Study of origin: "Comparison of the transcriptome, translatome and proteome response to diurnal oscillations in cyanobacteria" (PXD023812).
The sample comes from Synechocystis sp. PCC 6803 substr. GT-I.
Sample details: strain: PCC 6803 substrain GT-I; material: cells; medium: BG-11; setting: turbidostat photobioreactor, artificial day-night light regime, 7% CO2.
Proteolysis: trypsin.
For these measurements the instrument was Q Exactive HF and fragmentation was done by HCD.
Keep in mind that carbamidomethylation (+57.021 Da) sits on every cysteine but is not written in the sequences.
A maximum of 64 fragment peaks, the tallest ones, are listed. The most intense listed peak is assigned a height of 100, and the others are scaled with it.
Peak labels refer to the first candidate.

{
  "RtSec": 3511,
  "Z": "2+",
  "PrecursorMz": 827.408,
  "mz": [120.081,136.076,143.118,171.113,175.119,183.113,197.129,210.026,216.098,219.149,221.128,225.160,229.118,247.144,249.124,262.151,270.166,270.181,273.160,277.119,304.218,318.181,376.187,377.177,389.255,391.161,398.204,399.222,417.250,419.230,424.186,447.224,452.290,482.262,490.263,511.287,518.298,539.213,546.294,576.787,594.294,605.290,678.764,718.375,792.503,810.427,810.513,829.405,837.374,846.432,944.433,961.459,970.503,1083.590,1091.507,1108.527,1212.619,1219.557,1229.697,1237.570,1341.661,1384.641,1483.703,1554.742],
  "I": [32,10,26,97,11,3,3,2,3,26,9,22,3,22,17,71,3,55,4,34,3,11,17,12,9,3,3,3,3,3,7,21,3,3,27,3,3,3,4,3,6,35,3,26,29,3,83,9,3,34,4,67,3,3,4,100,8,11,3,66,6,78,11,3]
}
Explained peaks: y1 +R 175.12, y2 +S 262.15, y3 +D 377.18, y4 +L 490.26, y5 +D 605.29, y6 +L 718.38, y7 +Q 846.43, y8 +D 961.46, y9 +F 1108.53, y10 +E 1237.57, y11 +F 1384.64, y12 +V 1483.70, y13 +A 1554.74, b2 +VA 171.11, b3 +V 270.18, b4 +F 417.25, b5 +E 546.29, y7-NH3 829.41, y8-NH3 944.43, y9-NH3 1091.51, y10-H2O 1219.56, a2 143.12, a4 389.26, a5 518.30, internal-VF-CO 219.15, internal-LD 229.12, internal-VF 247.14, internal-FE-CO 249.12, internal-FE 277.12, internal-AVF 318.18, internal-VFE 376.19, internal-FDQ 391.16, internal-FEF 424.19, internal-AVFE 447.22, internal-FEFD 539.21, Imm-F 120.08
Candidates, best first:
1. VAVFEFDQLDLDSR, 0.99
Molecular formula: C74H112N18O25
Share of listed intensity explained: 81%
Backbone bonds with an ion: 13 of 13
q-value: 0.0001
Species: Synechocystis sp.
Measured neutral mass: 1652.801 Da